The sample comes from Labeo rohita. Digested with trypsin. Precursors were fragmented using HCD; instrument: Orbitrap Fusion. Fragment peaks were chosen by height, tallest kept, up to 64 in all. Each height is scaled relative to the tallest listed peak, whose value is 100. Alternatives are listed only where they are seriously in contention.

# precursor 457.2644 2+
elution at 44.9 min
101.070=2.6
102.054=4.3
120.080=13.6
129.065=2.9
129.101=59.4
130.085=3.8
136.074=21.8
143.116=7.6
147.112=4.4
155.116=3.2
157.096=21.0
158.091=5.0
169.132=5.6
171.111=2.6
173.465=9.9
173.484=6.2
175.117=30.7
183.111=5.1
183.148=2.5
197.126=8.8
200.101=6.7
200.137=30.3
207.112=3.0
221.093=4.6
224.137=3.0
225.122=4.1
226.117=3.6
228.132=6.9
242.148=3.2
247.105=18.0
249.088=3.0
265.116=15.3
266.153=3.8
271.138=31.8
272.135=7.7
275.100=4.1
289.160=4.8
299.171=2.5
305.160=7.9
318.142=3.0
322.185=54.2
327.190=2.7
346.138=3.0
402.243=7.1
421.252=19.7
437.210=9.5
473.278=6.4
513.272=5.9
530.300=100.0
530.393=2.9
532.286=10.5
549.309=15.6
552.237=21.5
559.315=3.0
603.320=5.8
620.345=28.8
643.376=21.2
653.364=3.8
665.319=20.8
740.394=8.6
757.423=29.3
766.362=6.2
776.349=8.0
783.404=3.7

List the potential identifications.
GVNIGALNR, confident

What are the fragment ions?
- 101.070: int. GA-CO
- 129.065: int. GA
- 129.101: a2
- 143.116: int. IG-CO
- 157.096: b2
- 158.091: y1-NH3
- 171.111: int. IG
- 175.117: y1
- 200.137: int. NI-CO
- 228.132: int. NI
- 242.148: int. IGA
- 271.138: b3
- 272.135: y2-NH3
- 289.160: y2
- 299.171: int. ALN
- 402.243: y3
- 473.278: y4
- 513.272: y5-NH3
- 530.300: y5
- 643.376: y6
- 740.394: y7-NH3
- 757.423: y7

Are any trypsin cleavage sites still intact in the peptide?
The peptide contains none.